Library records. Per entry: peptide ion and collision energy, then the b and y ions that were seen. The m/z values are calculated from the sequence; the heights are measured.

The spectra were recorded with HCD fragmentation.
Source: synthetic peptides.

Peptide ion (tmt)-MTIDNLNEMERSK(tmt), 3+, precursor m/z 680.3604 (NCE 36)
-----
310.208 ... 14 = y3++
361.211 ... 27 = b1
376.276 ... 24 = y1
440.250 ... 21 = y5++
462.258 ... 22 = b2
463.308 ... 31 = y2
504.771 ... 3 = y6++
561.792 ... 3 = y7++
575.342 ... 18 = b3
618.334 ... 6 = y8++
619.409 ... 5 = y3
675.356 ... 100 = y9++
690.369 ... 80 = b4
732.869 ... 21 = y10++
748.451 ... 5 = y4
788.887 ... 6 = b11++
789.411 ... 26 = y11++
804.412 ... 54 = b5
832.403 ... 3 = b12++
839.935 ... 53 = y12++
879.492 ... 4 = y5
917.496 ... 24 = b6
1008.535 ... 5 = y6
1031.539 ... 14 = b7
1122.578 ... 14 = y7
1160.582 ... 14 = b8
1235.661 ... 5 = y8
1291.622 ... 3 = b9
1349.704 ... 3 = y9
1420.665 ... 4 = b10
1464.731 ... 11 = y10
-----

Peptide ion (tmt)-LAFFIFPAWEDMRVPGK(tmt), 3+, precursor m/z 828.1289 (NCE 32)
-----
265.679 ... 3 = y3++
343.254 ... 61 = b1
376.276 ... 13 = y1
393.263 ... 2 = y5++
414.291 ... 27 = b2
433.297 ... 3 = y2
458.784 ... 100 = y6++
516.297 ... 9 = y7++
530.350 ... 42 = y3
561.360 ... 21 = b3
629.418 ... 12 = y4
673.858 ... 2 = y9++
708.428 ... 29 = b4
757.903 ... 27 = y11++
821.512 ... 31 = b5
831.437 ... 19 = y12++
887.979 ... 11 = y13++
916.560 ... 8 = y6
927.484 ... 7 = b13++
961.513 ... 12 = y14++
968.581 ... 29 = b6
977.018 ... 2 = b14++
1031.587 ... 3 = y7
1035.048 ... 13 = y15++
1136.671 ... 7 = b8
1160.630 ... 3 = y8
1322.750 ... 2 = b9
1346.709 ... 3 = y9
1417.746 ... 3 = y10
1451.792 ... 2 = b10
1514.799 ... 19 = y11
1566.819 ... 8 = b11
1661.867 ... 6 = y12
1922.020 ... 1 = y14
-----

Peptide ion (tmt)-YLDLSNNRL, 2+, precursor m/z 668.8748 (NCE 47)
-----
132.102 ... 2 = y1
288.203 ... 8 = y2
393.234 ... 57 = b1
402.246 ... 6 = y3
506.318 ... 18 = b2
516.289 ... 3 = y4
603.321 ... 46 = y5
621.345 ... 100 = b3
716.405 ... 22 = y6
734.429 ... 12 = b4
821.461 ... 6 = b5
831.432 ... 6 = y7
935.504 ... 2 = b6
944.516 ... 2 = y8
-----

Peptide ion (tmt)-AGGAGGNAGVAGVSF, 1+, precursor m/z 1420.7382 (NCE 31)
-----
253.118 ... 3 = y2
301.207 ... 23 = b1
358.229 ... 12 = b2
415.250 ... 16 = b3
486.287 ... 25 = b4
543.309 ... 20 = b5
600.330 ... 19 = b6
714.373 ... 66 = b7
785.410 ... 52 = b8
842.432 ... 90 = b9
941.500 ... 100 = b10
1012.537 ... 68 = b11
1069.559 ... 65 = b12
1120.538 ... 3 = y14
1168.627 ... 54 = b13
1255.659 ... 19 = b14
-----

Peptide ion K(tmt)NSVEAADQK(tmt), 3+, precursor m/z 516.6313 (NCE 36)
-----
252.671 ... 4 = y2++
280.174 ... 7 = b3++
310.184 ... 6 = y3++
329.708 ... 3 = b4++
376.276 ... 100 = y1
394.229 ... 9 = b5++
429.748 ... 10 = b6++
472.308 ... 38 = b2
504.334 ... 98 = y2
559.340 ... 100 = b3
619.361 ... 94 = y3
658.409 ... 29 = b4
690.398 ... 57 = y4
761.435 ... 43 = y5
787.451 ... 31 = b5
858.488 ... 12 = b6
890.478 ... 34 = y6
1044.552 ... 5 = b8
-----

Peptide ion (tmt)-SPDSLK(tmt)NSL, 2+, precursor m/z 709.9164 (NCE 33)
-----
317.202 ... 100 = b1
529.282 ... 80 = b3
543.832 ... 31 = b6++
551.819 ... 15 = y8++
600.853 ... 32 = b7++
616.314 ... 7 = b4
644.369 ... 37 = b8++
690.435 ... 16 = y4
729.398 ... 11 = b5
803.519 ... 6 = y5
890.551 ... 57 = y6
1005.578 ... 4 = y7
1102.631 ... 63 = y8
-----

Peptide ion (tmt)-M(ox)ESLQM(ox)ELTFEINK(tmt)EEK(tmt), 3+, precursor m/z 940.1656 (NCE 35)
-----
376.276 ... 100 = y1
377.206 ... 25 = b1
496.313 ... 25 = y4++
505.318 ... 69 = y2
506.248 ... 19 = b2
553.335 ... 44 = y5++
593.280 ... 25 = b3
609.877 ... 75 = y6++
634.361 ... 62 = y3
674.398 ... 31 = y7++
706.364 ... 31 = b4
747.932 ... 50 = y8++
798.456 ... 38 = y9++
834.423 ... 44 = b5
854.998 ... 31 = y10++
981.458 ... 6 = b6
991.619 ... 31 = y4
993.037 ... 6 = y12++
1057.066 ... 6 = y13++
1105.662 ... 75 = y5
1110.501 ... 12 = b7
1218.746 ... 44 = y6
1347.788 ... 31 = y7
1494.857 ... 25 = y8
1595.905 ... 25 = y9
1708.989 ... 6 = y10
-----

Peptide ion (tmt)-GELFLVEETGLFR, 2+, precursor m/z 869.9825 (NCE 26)
-----
175.119 ... 69 = y1
287.192 ... 21 = b1
322.187 ... 10 = y2
416.234 ... 87 = b2
492.293 ... 12 = y4
529.318 ... 68 = b3
593.341 ... 100 = y5
676.387 ... 72 = b4
722.383 ... 70 = y6
789.471 ... 77 = b5
851.426 ... 45 = y7
888.539 ... 71 = b6
950.494 ... 48 = y8
1017.582 ... 63 = b7
1063.578 ... 45 = y9
1146.624 ... 65 = b8
1210.647 ... 45 = y10
1247.672 ... 10 = b9
1304.694 ... 10 = b10
1323.731 ... 39 = y11
1417.778 ... 32 = b11
1452.773 ... 9 = y12
1564.846 ... 22 = b12
-----

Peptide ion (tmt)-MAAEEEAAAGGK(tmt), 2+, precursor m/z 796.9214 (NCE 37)
-----
361.211 ... 100 = b1
376.276 ... 34 = y1
432.248 ... 85 = b2
433.297 ... 32 = y2
490.319 ... 90 = y3
503.285 ... 60 = b3
561.356 ... 78 = y4
632.328 ... 43 = b4
632.393 ... 31 = y5
703.430 ... 56 = y6
761.370 ... 55 = b5
832.473 ... 34 = y7
890.413 ... 71 = b6
961.450 ... 69 = b7
1032.487 ... 51 = b8
1090.558 ... 22 = y9
1103.524 ... 27 = b9
1160.546 ... 10 = b10
1161.595 ... 25 = y10
1217.567 ... 6 = b11
1232.632 ... 29 = y11
-----

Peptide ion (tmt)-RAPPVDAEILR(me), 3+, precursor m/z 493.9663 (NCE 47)
-----
189.135 ... 100 = y1
193.639 ... 57 = b1++
229.158 ... 9 = b2++
277.684 ... 33 = b3++
302.219 ... 11 = y2
326.211 ... 31 = b4++
375.745 ... 4 = b5++
386.271 ... 22 = b1
415.303 ... 19 = y3
433.258 ... 63 = b6++
457.308 ... 8 = b2
468.777 ... 10 = b7++
533.298 ... 9 = b8++
544.345 ... 8 = y4
615.382 ... 24 = y5
730.409 ... 21 = y6
829.478 ... 6 = y7
865.509 ... 11 = b6
926.531 ... 4 = y8
1065.589 ... 4 = b8
-----

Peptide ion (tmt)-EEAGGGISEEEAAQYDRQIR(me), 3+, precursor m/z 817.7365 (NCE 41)
-----
189.135 ... 100 = y1
293.693 ... 67 = y4++
302.219 ... 11 = y2
351.206 ... 3 = y5++
359.213 ... 42 = b1
430.277 ... 13 = y3
432.738 ... 3 = y6++
488.255 ... 41 = b2
496.767 ... 3 = y7++
532.286 ... 5 = y8++
559.292 ... 19 = b3
567.804 ... 17 = y9++
586.378 ... 15 = y4
616.314 ... 14 = b4
632.326 ... 7 = y10++
673.335 ... 18 = b5
696.847 ... 7 = y11++
730.357 ... 80 = b6
761.368 ... 1 = y12++
804.884 ... 3 = y13++
843.441 ... 25 = b7
889.937 ... 1 = y15++
930.473 ... 11 = b8
946.958 ... 4 = y17++
982.477 ... 4 = y18++
1011.466 ... 2 = b17++
1046.998 ... 3 = y19++
1059.516 ... 9 = b9
1075.495 ... 2 = b18++
1188.558 ... 6 = b10
1317.601 ... 3 = b11
1388.638 ... 2 = b12
-----

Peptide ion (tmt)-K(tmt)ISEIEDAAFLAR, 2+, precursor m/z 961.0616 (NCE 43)
-----
175.119 ... 50 = y1
246.156 ... 10 = y2
506.309 ... 7 = y4
577.346 ... 8 = y5
579.860 ... 14 = b6++
587.428 ... 36 = b1
637.374 ... 100 = b7++
648.383 ... 90 = y6
672.892 ... 41 = b8++
700.512 ... 7 = b2
708.411 ... 20 = b9++
763.410 ... 13 = y7
781.945 ... 2 = b10++
787.544 ... 3 = b3
892.452 ... 3 = y8
916.587 ... 8 = b4
1005.536 ... 7 = y9
1029.671 ... 4 = b5
1134.579 ... 2 = y10
1158.714 ... 3 = b6
1221.611 ... 5 = y11
1273.740 ... 9 = b7
1334.695 ... 4 = y12
1344.777 ... 4 = b8
1415.815 ... 2 = b9
-----

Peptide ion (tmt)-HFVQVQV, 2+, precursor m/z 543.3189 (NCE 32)
-----
118.086 ... 1 = y1
246.145 ... 11 = y2
345.213 ... 3 = y3
367.229 ... 11 = b1
371.216 ... 100 = b4++
420.750 ... 17 = b5++
484.779 ... 4 = b6++
514.298 ... 20 = b2
613.366 ... 41 = b3
741.424 ... 52 = b4
840.493 ... 24 = b5
968.552 ... 1 = b6
-----